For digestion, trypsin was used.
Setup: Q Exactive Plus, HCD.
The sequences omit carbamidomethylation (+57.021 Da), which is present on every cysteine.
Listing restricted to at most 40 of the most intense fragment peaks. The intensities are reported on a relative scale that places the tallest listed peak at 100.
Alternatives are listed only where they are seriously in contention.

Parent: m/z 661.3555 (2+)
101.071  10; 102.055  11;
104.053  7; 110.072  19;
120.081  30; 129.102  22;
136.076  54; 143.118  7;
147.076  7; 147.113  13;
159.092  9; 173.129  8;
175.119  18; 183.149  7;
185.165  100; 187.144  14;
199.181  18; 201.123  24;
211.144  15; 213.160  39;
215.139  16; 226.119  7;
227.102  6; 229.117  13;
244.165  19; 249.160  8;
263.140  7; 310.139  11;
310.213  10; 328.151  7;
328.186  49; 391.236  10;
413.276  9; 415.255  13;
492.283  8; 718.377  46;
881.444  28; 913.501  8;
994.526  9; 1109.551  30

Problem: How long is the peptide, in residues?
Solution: A total of 11 residues.

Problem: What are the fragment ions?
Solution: y1 +K 147.11, y2 +P 244.17, y3 +F 391.24, y4 +T 492.28, y6 +PE 718.38, y7 +Y 881.44, y8 +I 994.53, y9 +D 1109.55, b2 +IV 213.16, b3 +D 328.19, y1-H2O 129.10, a2 185.17, internal DI-CO 201.12, internal PE 227.10, internal DI 229.12, internal PET-H2O 310.14, internal PET 328.15, E immonium 102.06, F immonium 120.08, Y immonium 136.08

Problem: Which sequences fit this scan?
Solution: {"IVDIYPETFPK": "almost certain, 99%"}

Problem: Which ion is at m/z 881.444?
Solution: That peak, m/z 881.444, is y7: the last 7 residues (YPETFPK), charge 1+.